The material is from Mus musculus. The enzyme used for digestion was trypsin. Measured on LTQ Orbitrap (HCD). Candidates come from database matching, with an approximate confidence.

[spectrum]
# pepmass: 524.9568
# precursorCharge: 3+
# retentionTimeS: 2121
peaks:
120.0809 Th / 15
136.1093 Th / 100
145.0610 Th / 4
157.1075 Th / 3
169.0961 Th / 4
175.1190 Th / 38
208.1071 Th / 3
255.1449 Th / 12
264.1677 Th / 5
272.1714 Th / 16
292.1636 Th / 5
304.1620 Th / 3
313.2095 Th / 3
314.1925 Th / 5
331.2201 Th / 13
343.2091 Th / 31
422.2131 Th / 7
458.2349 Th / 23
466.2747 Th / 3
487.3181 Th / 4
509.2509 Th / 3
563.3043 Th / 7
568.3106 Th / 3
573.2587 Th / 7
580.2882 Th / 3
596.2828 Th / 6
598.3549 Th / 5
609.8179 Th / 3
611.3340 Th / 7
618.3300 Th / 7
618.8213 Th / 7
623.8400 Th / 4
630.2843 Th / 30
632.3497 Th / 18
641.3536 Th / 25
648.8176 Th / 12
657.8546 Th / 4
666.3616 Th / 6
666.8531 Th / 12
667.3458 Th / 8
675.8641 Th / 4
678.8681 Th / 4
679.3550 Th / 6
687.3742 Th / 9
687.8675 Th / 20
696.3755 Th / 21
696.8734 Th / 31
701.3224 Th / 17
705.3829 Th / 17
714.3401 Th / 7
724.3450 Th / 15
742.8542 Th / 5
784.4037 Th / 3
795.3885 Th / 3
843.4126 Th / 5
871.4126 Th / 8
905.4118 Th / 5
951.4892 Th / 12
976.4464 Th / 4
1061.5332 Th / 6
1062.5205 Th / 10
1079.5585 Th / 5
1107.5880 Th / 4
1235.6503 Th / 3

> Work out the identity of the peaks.
| m/z | ion |
|---|---|
| 136.1093 | a1 |
| 157.1075 | y1-H2O |
| 169.0961 | int. PA |
| 175.1190 | y1 |
| 264.1677 | a2 |
| 292.1636 | b2 |
| 313.2095 | y2-H2O |
| 314.1925 | y2-NH3 |
| 331.2201 | y2 |
| 487.3181 | int. PASAK(me2+4) |
| 632.3497 | y10-H2O++ |
| 641.3536 | y10++ |
| 696.3755 | y11-H2O++ |
| 696.8734 | y11-NH3++ |
| 705.3829 | y11++ |
| 795.3885 | y5 |

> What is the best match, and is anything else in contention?
1) (me2+4)-MQPASAK(me2+4)WYDRR (probable)

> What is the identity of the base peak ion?
m/z 136.1093 is identified as a1, representing the first residue (M), charge 1+, minus CO.